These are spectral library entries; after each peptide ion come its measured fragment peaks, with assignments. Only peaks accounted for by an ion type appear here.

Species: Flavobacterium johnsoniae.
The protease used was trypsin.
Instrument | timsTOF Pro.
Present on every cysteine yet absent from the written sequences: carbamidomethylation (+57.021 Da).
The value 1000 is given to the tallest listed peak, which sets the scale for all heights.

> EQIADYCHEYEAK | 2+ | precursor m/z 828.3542
    258.110 Th / 373 "b2"
    347.188 Th / 134 "y3"
    353.183 Th / 173 "b3-H2O"
    371.188 Th / 211 "b3"
    424.216 Th / 111 "b4-H2O"
    510.260 Th / 174 "y4"
    539.243 Th / 149 "b5-H2O"
    639.293 Th / 256 "y5"
    776.364 Th / 630 "y6"
    819.854 Th / 258 "precursor-NH3++"
    936.377 Th / 561 "y7"
    1017.414 Th / 213 "b8"
    1099.459 Th / 423 "y8"
    1146.445 Th / 138 "b9"
    1214.475 Th / 308 "y9"
    1285.524 Th / 448 "y10"
    1398.623 Th / 1000 "y11"
Match probability: 99%

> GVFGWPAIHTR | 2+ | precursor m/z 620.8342
    276.165 Th / 11 "y2"
    304.165 Th / 11 "b3"
    333.192 Th / 21 "a4"
    361.187 Th / 47 "b4"
    391.177 Th / 27 "internal FGW"
    413.226 Th / 56 "y3"
    519.270 Th / 92 "a5"
    526.310 Th / 38 "y4"
    547.267 Th / 33 "b5"
    597.347 Th / 73 "y5"
    676.389 Th / 11 "y6-H2O"
    677.373 Th / 57 "y6-NH3"
    694.400 Th / 1000 "y6"
    863.451 Th / 43 "y7-NH3"
    880.479 Th / 98 "y7"
    937.500 Th / 154 "y8"
    1084.571 Th / 138 "y9"
    1240.662 Th / 28 "precursor"
Match probability: 99%

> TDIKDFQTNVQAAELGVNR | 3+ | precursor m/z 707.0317
    330.165 Th / 73 "b3"
    388.231 Th / 58 "y3"
    391.165 Th / 46 "internal DFQ"
    445.253 Th / 547 "y4"
    558.333 Th / 525 "y5"
    572.791 Th / 52 "b10-H2O++"
    573.292 Th / 189 "b5"
    669.370 Th / 54 "y6-H2O"
    687.376 Th / 588 "y6"
    702.352 Th / 84 "b6-H2O"
    720.359 Th / 116 "b6"
    758.417 Th / 892 "y7"
    811.434 Th / 51 "y8-H2O"
    829.455 Th / 1000 "y8"
    848.419 Th / 383 "b7"
    931.450 Th / 198 "b8-H2O"
    939.511 Th / 239 "y9-H2O"
    940.488 Th / 224 "y9-NH3"
    949.469 Th / 342 "b8"
    957.509 Th / 829 "y9"
    1035.507 Th / 55 "a9"
    1045.496 Th / 331 "b9-H2O"
    1046.486 Th / 165 "b9-NH3"
    1056.575 Th / 89 "y10"
    1063.508 Th / 517 "b9"
    1145.550 Th / 56 "b10-NH3"
    1162.566 Th / 616 "b10"
    1273.609 Th / 153 "b11-NH3"
    1290.654 Th / 152 "b11"
    1343.665 Th / 84 "b12-H2O"
    1361.663 Th / 284 "b12"
    1789.892 Th / 42 "y16"
Match probability: 99%

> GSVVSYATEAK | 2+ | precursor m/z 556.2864
    244.127 Th / 52 "b3"
    343.195 Th / 22 "b4"
    430.229 Th / 30 "b5"
    434.727 Th / 21 "y8++"
    448.239 Th / 158 "y4"
    519.278 Th / 149 "y5"
    547.272 Th / 40 "precursor-H2O++"
    682.341 Th / 147 "y6"
    751.364 Th / 79 "y7-H2O"
    769.367 Th / 1000 "y7"
    868.442 Th / 418 "y8"
    967.516 Th / 63 "y9"
Match probability: 99%

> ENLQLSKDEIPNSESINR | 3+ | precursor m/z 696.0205
    244.093 Th / 17 "b2"
    357.177 Th / 20 "b3"
    428.175 Th / 11 "internal PNSE"
    449.722 Th / 24 "y8-H2O++"
    467.225 Th / 21 "b4-H2O"
    485.236 Th / 16 "b4"
    489.278 Th / 31 "y4"
    580.311 Th / 24 "b5-H2O"
    598.322 Th / 18 "b5"
    618.320 Th / 42 "y5"
    667.340 Th / 12 "b6-H2O"
    668.331 Th / 24 "b6-NH3"
    685.351 Th / 12 "b6"
    701.343 Th / 15 "y12++"
    705.356 Th / 73 "y6"
    819.397 Th / 81 "y7"
    910.468 Th / 15 "b8-H2O"
    916.448 Th / 1000 "y8"
    1029.536 Th / 64 "y9"
    1039.503 Th / 28 "b9-H2O"
    1057.518 Th / 203 "b9"
    1152.590 Th / 34 "b10-H2O"
    1153.581 Th / 35 "b10-NH3"
    1170.601 Th / 155 "b10"
    1267.638 Th / 11 "b11"
    1488.738 Th / 63 "y13"
    1601.811 Th / 53 "y14"
    1712.853 Th / 15 "y15-NH3"
    1729.882 Th / 53 "y15"
    1842.961 Th / 60 "y16"
Match probability: 99%

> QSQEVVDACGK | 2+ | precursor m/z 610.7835
    364.170 Th / 144 "y3"
    418.172 Th / 78 "y4-NH3"
    435.199 Th / 396 "y4"
    455.190 Th / 194 "b4-H2O"
    494.240 Th / 89 "y9-H2O++"
    550.227 Th / 423 "y5"
    555.252 Th / 127 "b5-NH3"
    572.272 Th / 189 "b5"
    602.280 Th / 507 "precursor-NH3++"
    649.297 Th / 1000 "y6"
    748.366 Th / 451 "y7"
    839.403 Th / 75 "b8-H2O"
    859.413 Th / 71 "y8-H2O"
    877.402 Th / 662 "y8"
    987.437 Th / 145 "y9-H2O"
    1005.457 Th / 252 "y9"
    1057.422 Th / 124 "b10-NH3"
    1092.505 Th / 215 "y10"
Match probability: 99%